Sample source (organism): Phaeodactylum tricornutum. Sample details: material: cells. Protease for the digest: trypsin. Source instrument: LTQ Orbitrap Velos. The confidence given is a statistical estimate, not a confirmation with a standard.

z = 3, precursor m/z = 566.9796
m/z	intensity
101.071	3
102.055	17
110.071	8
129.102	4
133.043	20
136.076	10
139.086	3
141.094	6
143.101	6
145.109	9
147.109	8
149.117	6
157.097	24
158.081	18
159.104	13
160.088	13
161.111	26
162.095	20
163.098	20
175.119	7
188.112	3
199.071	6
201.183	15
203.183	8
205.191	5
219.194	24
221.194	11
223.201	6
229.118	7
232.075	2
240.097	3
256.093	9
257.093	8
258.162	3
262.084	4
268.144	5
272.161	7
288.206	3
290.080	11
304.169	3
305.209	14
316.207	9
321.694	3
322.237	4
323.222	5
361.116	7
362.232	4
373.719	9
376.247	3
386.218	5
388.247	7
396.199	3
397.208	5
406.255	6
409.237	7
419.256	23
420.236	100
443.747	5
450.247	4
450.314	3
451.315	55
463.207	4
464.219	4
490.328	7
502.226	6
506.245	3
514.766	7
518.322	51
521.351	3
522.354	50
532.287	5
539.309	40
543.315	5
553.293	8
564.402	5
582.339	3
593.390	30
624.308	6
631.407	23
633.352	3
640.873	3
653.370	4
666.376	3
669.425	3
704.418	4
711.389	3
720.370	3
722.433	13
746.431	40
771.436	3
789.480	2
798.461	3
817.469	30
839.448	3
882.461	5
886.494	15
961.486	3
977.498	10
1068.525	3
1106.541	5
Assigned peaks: {"y1+ +K(+304.21)": 451.32, "y2+ +A": 522.35, "y3+ +A": 593.39, "y4+ +E": 722.43, "y5+ +C(+57.02)": 882.46, "y7+ +DA": 1068.53, "b1+ +(+304.21)-N": 419.26, "b2+ +V": 518.32, "b3+ +I": 631.41, "b4+ +D": 746.43, "b5+ +A": 817.47, "b6+ +C(+57.02)": 977.50, "b7+ +E": 1106.54, "y4-H2O+": 704.42, "a2+": 490.33, "internal-AC(+57.02)E": 361.12, "imm E": 102.06, "imm C(cam)": 133.04, "cleaved tag": 305.21}
Hits:
  (+304.21)-NVIDAC(+57.02)EAAK(+304.21) | 0.99
PTMs: an iTRAQ 8-plex tag on the N-terminus, carbamidomethylation on C6 and an iTRAQ 8-plex tag on K10
Molecular formula: C58[13C]14H123N19[15N]2O23S
Theoretical neutral mass: 1697.9232 Da
Matched intensity: 38%
Cleavages seen: 9 of 9
Protein match: NmrA-like domain-containing protein (PHATRDRAFT_50525, B7GED7)
Protein's organism: Phaeodactylum tricornutum
Neutral mass: 1697.917 Da
Residues the ladder does not order: none